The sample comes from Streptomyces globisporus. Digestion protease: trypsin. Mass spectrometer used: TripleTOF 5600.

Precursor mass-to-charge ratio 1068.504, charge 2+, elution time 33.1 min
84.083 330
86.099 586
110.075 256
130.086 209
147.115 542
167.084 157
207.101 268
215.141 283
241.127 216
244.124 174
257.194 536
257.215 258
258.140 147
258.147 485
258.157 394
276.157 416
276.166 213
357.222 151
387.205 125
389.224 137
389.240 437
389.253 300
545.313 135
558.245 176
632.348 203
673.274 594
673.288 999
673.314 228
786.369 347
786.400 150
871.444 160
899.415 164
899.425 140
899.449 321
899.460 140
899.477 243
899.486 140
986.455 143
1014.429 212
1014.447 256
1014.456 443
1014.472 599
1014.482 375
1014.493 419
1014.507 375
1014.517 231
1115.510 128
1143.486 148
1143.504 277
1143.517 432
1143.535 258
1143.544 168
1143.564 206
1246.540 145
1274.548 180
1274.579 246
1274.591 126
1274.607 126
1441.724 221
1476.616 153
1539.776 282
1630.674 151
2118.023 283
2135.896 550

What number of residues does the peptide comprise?
Number of residues: 19.

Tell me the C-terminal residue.
That is lysine (K).

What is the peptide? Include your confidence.
TREGNDLIDEMTESGVLEK (99%)

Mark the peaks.
147.12 = y1, 276.16 = y2, 389.24 = y3, 258.16 = b2, 387.21 = b3, 673.29 = b6, 786.37 = b7, 899.46 = b8, 1014.48 = b9, 1143.54 = b10, 1274.58 = b11, 130.09 = y1-NH3, 258.15 = y2-H2O, 241.13 = b2-NH3, 1630.67 = b15-H2O, 986.46 = b18-H2O++, 86.10 = Imm-L/I

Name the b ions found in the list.
b2, b3, b6, b7, b8, b9, b10 and b11.